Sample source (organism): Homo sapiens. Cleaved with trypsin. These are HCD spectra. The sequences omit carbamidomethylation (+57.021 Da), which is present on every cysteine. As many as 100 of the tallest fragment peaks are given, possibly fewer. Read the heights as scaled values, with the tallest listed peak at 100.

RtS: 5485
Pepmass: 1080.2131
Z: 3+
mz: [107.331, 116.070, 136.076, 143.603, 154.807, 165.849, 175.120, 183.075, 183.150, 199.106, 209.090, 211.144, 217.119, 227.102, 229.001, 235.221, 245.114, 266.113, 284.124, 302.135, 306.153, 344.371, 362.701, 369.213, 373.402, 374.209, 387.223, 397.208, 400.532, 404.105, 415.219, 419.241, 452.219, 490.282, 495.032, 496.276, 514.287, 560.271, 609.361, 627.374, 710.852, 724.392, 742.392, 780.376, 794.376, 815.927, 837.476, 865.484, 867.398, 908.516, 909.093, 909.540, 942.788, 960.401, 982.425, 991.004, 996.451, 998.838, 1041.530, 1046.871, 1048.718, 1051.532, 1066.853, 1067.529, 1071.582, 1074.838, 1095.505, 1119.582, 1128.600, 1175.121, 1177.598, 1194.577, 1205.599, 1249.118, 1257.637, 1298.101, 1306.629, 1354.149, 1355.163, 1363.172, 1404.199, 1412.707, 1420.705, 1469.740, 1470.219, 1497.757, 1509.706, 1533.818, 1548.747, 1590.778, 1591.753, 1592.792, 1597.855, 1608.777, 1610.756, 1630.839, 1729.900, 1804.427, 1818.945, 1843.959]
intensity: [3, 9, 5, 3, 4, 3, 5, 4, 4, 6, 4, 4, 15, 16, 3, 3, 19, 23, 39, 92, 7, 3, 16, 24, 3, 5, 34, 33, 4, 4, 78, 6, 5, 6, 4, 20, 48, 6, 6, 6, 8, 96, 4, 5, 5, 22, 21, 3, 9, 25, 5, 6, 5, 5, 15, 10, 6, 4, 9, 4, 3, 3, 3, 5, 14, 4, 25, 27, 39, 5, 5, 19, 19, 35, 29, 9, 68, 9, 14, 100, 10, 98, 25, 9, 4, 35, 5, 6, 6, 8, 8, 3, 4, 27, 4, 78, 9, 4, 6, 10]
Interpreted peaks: 1363.172 is y25^2, 1412.707 is y26^2, 724.392 is y6, 302.135 is b3, 1630.839 is y14, 415.219 is b4, 1306.629 is b25^2, 514.287 is b5, 1128.600 is y10, 284.124 is b3-18, 1497.757 is y28^2, 1249.118 is y23^2, 387.223 is a4, 397.208 is b4-18, 1257.637 is y11, 1119.582 is y20^2, 1608.777 is b16, 1420.705 is y12, 908.516 is y8, 815.927 is y14^2, 837.476 is y7, 496.276 is b5-18, 245.114 is b2, 1205.599 is y22^2, 362.701 is y6^2, 227.102 is b2-18, 217.119 is a2, 1071.582 is y9, 1404.199 is y26-17^2, 1843.959 is y16, 991.004 is y17^2, 1298.101 is y24-17^2, 116.070 is a1, 1729.900 is y15, 1041.530 is y18^2, 1354.149 is y25-18^2, 1591.753 is b16-17, 1590.778 is b16-18, 710.852 is y12^2, 306.153 is int. PHA, 490.282 is y4, 627.374 is b6, 1818.945 is b18, 609.361 is b6-18, 560.271 is int. PIYEG, 419.241 is y3, 1509.706 is b15, 374.209 is int. PIY, 175.120 is y1, 136.076 is Y immonium, 183.150 is int. PI-28, 998.838 is y28^3, 742.392 is b7, 211.144 is int. PI
Best match: (+42.01)-TTGIVLDSGDGVTHNVPIYEGYALPHAIMR, near certain, 99%
Modifications: acetylation on the N-terminus
Chemical formula: C144H224N38O45S
Monoisotopic mass: 3237.6128 Da
Precursor mass error: +1.4 ppm
Intensity explained: 82%
Observed mass: 3237.617 Da